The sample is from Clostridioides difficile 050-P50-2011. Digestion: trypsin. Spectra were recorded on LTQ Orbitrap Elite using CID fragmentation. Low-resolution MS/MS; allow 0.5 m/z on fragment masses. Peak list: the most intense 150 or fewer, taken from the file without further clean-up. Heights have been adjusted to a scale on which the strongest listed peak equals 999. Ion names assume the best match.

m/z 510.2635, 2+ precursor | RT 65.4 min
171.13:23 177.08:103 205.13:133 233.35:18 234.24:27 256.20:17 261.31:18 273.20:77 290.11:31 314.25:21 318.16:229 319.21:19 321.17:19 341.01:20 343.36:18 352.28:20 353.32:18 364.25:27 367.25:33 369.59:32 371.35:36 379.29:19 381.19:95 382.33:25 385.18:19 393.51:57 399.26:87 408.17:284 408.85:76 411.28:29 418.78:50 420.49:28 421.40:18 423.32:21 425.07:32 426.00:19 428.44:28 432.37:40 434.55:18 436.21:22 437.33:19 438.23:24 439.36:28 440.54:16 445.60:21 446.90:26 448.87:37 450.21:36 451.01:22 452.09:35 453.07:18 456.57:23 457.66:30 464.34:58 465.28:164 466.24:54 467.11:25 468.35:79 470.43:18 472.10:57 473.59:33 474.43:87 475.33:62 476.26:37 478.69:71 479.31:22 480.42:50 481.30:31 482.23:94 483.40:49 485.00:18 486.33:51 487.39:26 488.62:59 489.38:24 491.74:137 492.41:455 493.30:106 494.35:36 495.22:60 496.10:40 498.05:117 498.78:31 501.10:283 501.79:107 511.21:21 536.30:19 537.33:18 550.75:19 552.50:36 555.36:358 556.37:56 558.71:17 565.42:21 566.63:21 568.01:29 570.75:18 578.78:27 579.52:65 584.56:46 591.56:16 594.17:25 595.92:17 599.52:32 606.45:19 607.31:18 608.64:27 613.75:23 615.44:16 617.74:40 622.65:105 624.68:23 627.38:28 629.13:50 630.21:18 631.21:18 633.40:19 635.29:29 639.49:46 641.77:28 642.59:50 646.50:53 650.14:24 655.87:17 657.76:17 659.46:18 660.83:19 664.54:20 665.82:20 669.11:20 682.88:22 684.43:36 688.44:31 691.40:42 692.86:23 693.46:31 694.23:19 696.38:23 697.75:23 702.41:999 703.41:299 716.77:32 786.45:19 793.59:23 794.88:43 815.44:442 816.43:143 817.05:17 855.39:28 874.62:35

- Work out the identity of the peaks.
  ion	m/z
y2	234.24
y3	381.19
y4	468.35
y5	555.36
y6	702.41
y7	815.44
y7 2+	408.17
b2	205.13
b3	318.16
b4	465.28
y3-NH3	364.25
y7-H2O 2+	399.26
b8-H2O	855.39
a2	177.08
parent-H2O 2+	501.10
y3 isotope	382.33
b4 isotope	466.24
y5 isotope	556.37
y6 isotope	703.41
y7 isotope	816.43

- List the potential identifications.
  1. GFIFSSFSK | very high, 99%

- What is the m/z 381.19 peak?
  m/z: 381.19 | Ion: y3 | Description: the last 3 residues (FSK), charge 1+

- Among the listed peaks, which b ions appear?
  b2, b3 and b4.

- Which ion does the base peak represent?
  At m/z 702.41: y6, corresponding to the last 6 residues (FSSFSK), charge 1+.

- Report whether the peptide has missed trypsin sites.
  None.